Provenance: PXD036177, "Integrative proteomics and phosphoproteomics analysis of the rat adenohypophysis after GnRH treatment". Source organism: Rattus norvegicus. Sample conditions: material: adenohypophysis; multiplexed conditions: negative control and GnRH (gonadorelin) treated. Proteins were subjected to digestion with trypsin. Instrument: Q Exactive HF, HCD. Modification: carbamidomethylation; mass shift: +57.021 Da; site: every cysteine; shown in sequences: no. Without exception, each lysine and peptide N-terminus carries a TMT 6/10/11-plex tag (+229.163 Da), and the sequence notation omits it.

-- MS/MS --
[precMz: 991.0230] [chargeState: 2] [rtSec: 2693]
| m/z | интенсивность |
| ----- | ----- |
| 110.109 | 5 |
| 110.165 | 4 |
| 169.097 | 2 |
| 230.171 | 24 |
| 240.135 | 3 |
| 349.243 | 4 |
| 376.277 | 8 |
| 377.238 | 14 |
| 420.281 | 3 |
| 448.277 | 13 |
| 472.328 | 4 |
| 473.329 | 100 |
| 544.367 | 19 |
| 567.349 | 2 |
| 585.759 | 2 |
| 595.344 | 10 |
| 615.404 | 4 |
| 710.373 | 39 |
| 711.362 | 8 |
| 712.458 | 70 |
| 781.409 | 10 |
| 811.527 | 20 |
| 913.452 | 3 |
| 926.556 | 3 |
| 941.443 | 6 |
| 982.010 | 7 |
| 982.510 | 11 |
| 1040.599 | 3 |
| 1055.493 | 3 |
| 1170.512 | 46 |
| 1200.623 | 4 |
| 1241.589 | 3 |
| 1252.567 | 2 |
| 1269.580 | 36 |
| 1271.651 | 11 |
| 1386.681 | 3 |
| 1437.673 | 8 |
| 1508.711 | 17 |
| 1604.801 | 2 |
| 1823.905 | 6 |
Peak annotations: internal-PA (169.097); whole tag (230.171); internal-PAA (240.135); a1 (349.243); y1 (376.277); b1 (377.238); a2 (420.281); b2 (448.277); y2 (473.329); y3 (544.367); a3 (567.349); b3 (595.344); y4 (615.404); b4 (710.373); y5 (712.458); b5 (781.409); y6 (811.527); a6 (913.452); y7 (926.556); b6 (941.443); p-H2O++ (982.010); p-NH3++ (982.510); y8 (1040.599); b7 (1055.493); b8 (1170.512); y9 (1200.623); a9 (1241.589); b9 (1269.580); y11 (1386.681); b11 (1437.673); b12 (1508.711); y13 (1604.801)
Peptide: FAFDACNDVPAAPK
P(correct): 0.99
Mods: only the fixed ones
Mass error: +6.7 ppm
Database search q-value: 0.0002
Measured neutral mass: 1980.031 Da